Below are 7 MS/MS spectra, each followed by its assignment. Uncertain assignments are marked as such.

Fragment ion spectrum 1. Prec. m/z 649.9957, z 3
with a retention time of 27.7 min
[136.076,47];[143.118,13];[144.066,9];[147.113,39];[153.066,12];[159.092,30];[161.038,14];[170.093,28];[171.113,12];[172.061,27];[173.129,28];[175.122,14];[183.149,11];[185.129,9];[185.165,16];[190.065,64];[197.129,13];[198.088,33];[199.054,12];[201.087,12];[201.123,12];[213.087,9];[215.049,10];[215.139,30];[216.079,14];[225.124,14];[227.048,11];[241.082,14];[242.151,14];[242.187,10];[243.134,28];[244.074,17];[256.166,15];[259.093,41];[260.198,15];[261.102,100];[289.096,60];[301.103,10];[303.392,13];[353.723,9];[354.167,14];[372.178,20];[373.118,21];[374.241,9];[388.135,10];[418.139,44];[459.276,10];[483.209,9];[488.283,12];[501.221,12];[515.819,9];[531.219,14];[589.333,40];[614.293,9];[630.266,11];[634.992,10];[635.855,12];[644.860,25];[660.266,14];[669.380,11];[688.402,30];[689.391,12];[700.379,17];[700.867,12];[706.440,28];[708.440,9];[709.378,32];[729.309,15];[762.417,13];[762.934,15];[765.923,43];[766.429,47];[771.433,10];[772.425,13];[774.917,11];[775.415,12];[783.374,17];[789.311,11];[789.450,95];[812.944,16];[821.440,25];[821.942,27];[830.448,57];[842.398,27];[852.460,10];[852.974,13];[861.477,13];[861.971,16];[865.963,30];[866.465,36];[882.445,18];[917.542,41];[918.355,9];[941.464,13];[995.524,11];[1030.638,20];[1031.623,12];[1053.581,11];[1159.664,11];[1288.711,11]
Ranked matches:
- [Carbamidomethyl]-C[Carbamidomethyl]AELEEELKTVTNNLK: moderate, 75%
Assignments: 147.113 -> y1, 173.129 -> internal-TV-CO, 190.065 -> a1, 201.087 -> internal-AE, 201.123 -> internal-TV, 215.139 -> internal-EL-CO, 225.124 -> internal-EL-H2O, 241.082 -> internal-EE-H2O, 242.187 -> y2-H2O, 243.134 -> internal-EL, 259.093 -> internal-EE, 260.198 -> y2, 261.102 -> a2, 289.096 -> b2, 354.167 -> internal-ELE-H2O, 372.178 -> internal-ELE, 374.241 -> y3, 388.135 -> internal-EEE, 418.139 -> b3, 459.276 -> y8++, 488.283 -> y4, 501.221 -> internal-ELEE, 515.819 -> y9++, 531.219 -> b4, 589.333 -> y5, 635.855 -> y11-H2O++, 644.860 -> y11++, 660.266 -> b5, 688.402 -> y6, 700.379 -> y12-H2O++, 700.867 -> y12-NH3++, 709.378 -> y12++, 765.923 -> y13++, 766.429 -> y13++ M+1, 771.433 -> y7-H2O, 772.425 -> y7-NH3, 789.311 -> b6, 789.450 -> y7, 821.440 -> y14-H2O++, 821.942 -> y14-NH3++, 830.448 -> y14++, 865.963 -> y15++, 866.465 -> y15++ M+1, 917.542 -> y8, 918.355 -> b7, 1030.638 -> y9, 1159.664 -> y10, 1288.711 -> y11

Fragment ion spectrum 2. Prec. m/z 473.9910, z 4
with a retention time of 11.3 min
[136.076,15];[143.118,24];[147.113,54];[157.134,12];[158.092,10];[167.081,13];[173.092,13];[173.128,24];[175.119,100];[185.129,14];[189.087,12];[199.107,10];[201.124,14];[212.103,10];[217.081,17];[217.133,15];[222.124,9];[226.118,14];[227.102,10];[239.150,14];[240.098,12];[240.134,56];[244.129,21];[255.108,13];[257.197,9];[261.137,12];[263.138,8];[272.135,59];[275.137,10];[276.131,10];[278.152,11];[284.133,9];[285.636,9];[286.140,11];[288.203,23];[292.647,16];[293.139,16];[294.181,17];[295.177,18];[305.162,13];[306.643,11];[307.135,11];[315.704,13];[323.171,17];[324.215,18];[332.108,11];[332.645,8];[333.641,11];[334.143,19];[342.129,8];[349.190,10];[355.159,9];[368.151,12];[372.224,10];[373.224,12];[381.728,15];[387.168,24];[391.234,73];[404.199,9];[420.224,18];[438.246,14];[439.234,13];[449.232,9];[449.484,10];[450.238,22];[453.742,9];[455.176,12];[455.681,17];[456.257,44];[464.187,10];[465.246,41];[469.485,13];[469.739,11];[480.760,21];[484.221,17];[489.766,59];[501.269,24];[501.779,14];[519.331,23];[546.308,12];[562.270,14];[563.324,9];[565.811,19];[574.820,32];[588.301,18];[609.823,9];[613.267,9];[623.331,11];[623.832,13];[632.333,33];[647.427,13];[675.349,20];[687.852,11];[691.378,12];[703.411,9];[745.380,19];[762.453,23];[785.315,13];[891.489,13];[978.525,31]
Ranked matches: no confident match

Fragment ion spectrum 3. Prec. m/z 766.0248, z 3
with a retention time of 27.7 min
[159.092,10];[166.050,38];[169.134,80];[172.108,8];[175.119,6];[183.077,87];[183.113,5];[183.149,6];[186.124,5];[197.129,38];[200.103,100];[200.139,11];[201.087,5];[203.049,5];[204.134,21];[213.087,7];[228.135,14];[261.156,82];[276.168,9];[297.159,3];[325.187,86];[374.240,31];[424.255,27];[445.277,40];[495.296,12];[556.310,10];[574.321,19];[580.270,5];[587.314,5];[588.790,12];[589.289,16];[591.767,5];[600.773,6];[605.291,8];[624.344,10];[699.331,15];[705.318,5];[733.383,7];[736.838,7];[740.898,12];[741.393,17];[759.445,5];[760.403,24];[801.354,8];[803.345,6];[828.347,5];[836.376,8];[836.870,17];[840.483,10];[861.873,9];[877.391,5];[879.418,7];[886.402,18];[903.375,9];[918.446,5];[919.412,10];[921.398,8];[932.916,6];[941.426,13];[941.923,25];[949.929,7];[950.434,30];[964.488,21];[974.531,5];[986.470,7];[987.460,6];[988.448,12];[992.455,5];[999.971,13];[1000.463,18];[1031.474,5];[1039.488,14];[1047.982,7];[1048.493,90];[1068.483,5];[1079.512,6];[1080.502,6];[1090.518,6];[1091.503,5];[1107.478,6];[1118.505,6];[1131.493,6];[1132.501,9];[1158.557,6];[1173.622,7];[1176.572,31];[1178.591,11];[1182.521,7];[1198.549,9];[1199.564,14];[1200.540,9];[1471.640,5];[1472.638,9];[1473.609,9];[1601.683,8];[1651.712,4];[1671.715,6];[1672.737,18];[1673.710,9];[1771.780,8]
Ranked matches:
- AQPVQVAEGSEPDGFWEALGGK and an aluminium ion in place of three protons (+23.958 Da), position not fixed by the fragments: strong, 90%
Assignments: 159.092 -> imm W, 172.108 -> a2, 183.077 -> b2-NH3, 186.124 -> y2-H2O, 200.103 -> b2, 204.134 -> y2, 228.135 -> internal-LGG, 261.156 -> y3, 297.159 -> b3, 325.187 -> internal-QPV, 374.240 -> y4, 424.255 -> internal-PVQV, 445.277 -> y5, 495.296 -> internal-PVQVA, 556.310 -> y6-H2O, 574.321 -> y6, 580.270 -> y11-NH3++, 588.790 -> y11++, 589.289 -> y11++ M+1, 760.403 -> y7, 828.347 -> y16-H2O++, 941.923 -> y18-H2O++, 964.488 -> y9, 1000.463 -> y19++, 1079.512 -> y10, 1158.557 -> y11-H2O, 1176.572 -> y11, 1473.609 -> y14, 1673.710 -> y16

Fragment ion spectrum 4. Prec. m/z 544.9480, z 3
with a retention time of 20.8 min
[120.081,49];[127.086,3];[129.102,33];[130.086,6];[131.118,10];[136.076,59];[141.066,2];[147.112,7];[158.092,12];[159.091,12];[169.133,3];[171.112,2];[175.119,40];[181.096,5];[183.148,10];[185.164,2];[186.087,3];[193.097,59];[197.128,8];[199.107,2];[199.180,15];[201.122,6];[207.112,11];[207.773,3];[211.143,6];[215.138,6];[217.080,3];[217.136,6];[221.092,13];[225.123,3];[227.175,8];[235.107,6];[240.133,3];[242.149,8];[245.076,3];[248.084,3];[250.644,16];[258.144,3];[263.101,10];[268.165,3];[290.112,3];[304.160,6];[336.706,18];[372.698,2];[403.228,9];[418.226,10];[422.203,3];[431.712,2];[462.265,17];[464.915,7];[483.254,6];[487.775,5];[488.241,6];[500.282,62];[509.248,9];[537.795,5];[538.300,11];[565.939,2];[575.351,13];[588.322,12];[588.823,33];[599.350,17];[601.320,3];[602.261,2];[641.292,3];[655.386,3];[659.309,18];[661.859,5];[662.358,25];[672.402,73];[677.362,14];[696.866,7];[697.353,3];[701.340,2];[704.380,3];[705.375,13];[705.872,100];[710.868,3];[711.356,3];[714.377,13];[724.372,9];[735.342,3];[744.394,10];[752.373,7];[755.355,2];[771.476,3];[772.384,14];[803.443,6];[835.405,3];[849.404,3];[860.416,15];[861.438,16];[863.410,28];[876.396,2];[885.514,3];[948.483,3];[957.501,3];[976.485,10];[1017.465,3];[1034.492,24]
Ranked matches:
- NATRDTIFDVPVER: very strong, 99%
Assignments: 120.081 -> imm F, 158.092 -> a2, 175.119 -> y1, 186.087 -> b2, 250.644 -> y4++, 304.160 -> y2, 403.228 -> y3, 483.254 -> y4-NH3, 487.775 -> y8++, 500.282 -> y4, 538.300 -> y9++, 599.350 -> y5, 641.292 -> b6-H2O, 659.309 -> b6, 697.353 -> y6-NH3, 714.377 -> y6, 724.372 -> y12++, 744.394 -> a7, 755.355 -> b7-NH3, 772.384 -> b7, 861.438 -> y7, 957.501 -> y8-NH3, 1017.465 -> b9-NH3, 1034.492 -> b9

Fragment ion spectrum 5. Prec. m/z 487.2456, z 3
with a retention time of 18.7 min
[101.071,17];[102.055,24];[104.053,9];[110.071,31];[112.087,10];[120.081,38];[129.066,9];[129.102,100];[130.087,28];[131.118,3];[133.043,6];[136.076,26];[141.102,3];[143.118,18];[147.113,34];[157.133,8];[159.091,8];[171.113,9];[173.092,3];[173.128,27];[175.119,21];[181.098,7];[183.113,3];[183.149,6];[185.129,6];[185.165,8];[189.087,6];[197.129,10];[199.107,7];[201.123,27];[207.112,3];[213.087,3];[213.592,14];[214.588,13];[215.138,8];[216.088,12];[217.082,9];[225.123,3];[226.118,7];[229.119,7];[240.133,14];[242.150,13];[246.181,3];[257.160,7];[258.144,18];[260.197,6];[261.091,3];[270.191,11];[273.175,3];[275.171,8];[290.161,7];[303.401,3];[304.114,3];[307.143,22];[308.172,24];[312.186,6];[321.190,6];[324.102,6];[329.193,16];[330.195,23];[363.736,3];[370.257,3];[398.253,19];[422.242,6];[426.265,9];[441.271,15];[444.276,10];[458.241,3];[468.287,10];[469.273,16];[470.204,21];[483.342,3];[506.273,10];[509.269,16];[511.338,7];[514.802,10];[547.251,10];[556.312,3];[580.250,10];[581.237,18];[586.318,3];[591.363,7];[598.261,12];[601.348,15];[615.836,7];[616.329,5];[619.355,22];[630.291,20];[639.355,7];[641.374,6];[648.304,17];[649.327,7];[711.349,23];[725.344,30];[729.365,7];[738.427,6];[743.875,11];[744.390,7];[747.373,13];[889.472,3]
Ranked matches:
- KSAMETVLQYC[Carbamidomethyl]K selected as M+2: very strong, 99%
Assignments: 101.071 -> imm Q, 102.055 -> imm E, 104.053 -> imm M, 129.102 -> y1-H2O, 130.087 -> y1-NH3, 133.043 -> imm C(cam), 136.076 -> imm Y, 147.113 -> y1, 199.107 -> b2-NH3, 307.143 -> y2, 470.204 -> y3, 547.251 -> b5, 580.250 -> y4-H2O, 581.237 -> y4-NH3, 598.261 -> y4, 630.291 -> b6-H2O, 648.304 -> b6, 711.349 -> y5, 729.365 -> b7-H2O, 747.373 -> b7

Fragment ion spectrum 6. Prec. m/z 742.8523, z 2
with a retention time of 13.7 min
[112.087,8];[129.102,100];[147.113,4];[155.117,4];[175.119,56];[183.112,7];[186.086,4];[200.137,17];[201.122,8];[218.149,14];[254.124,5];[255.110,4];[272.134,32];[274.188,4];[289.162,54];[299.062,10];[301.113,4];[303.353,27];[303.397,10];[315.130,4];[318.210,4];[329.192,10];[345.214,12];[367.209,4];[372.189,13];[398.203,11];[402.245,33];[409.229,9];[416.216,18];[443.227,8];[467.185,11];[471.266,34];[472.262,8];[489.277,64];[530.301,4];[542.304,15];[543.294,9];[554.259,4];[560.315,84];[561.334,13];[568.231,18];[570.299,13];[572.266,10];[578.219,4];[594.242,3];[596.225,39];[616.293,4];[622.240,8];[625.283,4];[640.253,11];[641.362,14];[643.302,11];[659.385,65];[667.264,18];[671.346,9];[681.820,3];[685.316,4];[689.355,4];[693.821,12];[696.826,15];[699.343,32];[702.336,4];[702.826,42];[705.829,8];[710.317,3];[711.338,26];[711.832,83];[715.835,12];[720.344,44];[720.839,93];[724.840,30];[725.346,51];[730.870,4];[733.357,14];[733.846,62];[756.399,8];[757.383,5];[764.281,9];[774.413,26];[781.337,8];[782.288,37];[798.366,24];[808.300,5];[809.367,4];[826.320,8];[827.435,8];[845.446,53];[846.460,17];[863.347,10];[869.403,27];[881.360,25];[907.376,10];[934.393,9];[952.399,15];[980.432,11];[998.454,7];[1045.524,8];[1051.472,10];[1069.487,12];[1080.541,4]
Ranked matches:
- KATDAEADVASLNR and an aluminium ion in place of three protons (+23.958 Da), position not fixed by the fragments: strong, 90%
Assignments: 112.087 -> imm R-NH3, 175.119 -> y1, 183.112 -> b2-NH3, 200.137 -> b2, 272.134 -> y2-NH3, 289.162 -> y2, 398.203 -> b4-H2O, 402.245 -> y3, 416.216 -> b4, 471.266 -> y4-H2O, 489.277 -> y4, 542.304 -> y5-H2O, 543.294 -> y5-NH3, 560.315 -> y5, 616.293 -> b6, 659.385 -> y6, 733.846 -> parent-H2O++, 781.337 -> y7-NH3, 798.366 -> y7, 808.300 -> b8-H2O, 826.320 -> b8, 869.403 -> y8, 907.376 -> b9-H2O, 980.432 -> y9-H2O, 998.454 -> y9, 1051.472 -> y10-H2O, 1069.487 -> y10

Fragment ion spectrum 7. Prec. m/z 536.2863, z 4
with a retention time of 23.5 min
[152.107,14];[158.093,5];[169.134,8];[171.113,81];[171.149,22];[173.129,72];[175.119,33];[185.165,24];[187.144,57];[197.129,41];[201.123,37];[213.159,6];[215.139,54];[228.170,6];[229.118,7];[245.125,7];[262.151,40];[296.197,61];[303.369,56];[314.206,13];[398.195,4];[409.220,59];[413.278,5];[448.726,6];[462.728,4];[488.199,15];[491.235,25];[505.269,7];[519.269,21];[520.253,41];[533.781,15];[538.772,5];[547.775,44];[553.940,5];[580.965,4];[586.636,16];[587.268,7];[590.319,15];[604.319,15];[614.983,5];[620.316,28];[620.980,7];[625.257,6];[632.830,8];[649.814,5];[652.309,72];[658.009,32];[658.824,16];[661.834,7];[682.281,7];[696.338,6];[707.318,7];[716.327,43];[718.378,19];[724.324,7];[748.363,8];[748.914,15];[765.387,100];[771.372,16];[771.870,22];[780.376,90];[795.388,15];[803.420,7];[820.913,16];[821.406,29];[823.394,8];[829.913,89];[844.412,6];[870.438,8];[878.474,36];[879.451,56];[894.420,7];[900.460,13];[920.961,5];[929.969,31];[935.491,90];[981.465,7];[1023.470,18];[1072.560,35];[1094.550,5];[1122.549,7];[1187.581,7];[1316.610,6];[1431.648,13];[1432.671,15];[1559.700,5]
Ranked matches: unassigned

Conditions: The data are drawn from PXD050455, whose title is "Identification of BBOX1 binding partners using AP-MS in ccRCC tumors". Taxon: Homo sapiens. Protease for the digest: trypsin. Data were collected with HCD fragmentation on Q Exactive HF.